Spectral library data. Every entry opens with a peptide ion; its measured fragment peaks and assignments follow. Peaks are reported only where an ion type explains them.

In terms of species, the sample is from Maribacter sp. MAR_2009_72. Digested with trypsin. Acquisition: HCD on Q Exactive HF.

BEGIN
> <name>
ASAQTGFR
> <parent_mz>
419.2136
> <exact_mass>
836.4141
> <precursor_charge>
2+
(60.04 1103)[imm. S] (84.04 786)[imm. Q-NH3] (101.07 2062)[imm. Q] (120.08 903)[imm. F] (131.08 7754)[a2]
(141.07 2130)[b2-H2O] (158.09 718)[y1-NH3] (159.08 7358)[b2] (175.12 3530)[y1] (200.10 2856)[int AQ]
(212.10 3865)[b3-H2O] (295.66 2302)[y5-H2O 2+] (304.66 819)[y5 2+] (331.17 2028)[y6-H2O 2+] (331.67 917)[y6-NH3 2+]
(379.21 5063)[y3] (463.23 963)[y4-NH3] (480.26 10000)[y4] (591.29 1859)[y5-NH3] (608.31 4019)[y5]
(679.34 2209)[y6]
END
Chance of being right: 99%

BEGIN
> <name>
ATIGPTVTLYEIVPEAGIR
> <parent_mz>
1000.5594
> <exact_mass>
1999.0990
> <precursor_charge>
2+
(175.12 875)[y1] (238.12 857)[int GPT-H2O] (256.13 697)[int GPT] (268.17 572)[b3-H2O] (416.26 998)[y4]
(622.36 1226)[b7-H2O] (642.36 7051)[y6] (741.42 3479)[b8] (854.51 2366)[b9] (983.56 3401)[y9]
(1146.61 7778)[b11] (1259.70 3862)[b12] (1360.75 10000)[y12] (1459.81 1298)[y13] (1560.84 593)[y14]
(1657.92 1461)[y15] (1714.95 994)[y16]
END
Chance of being right: 99%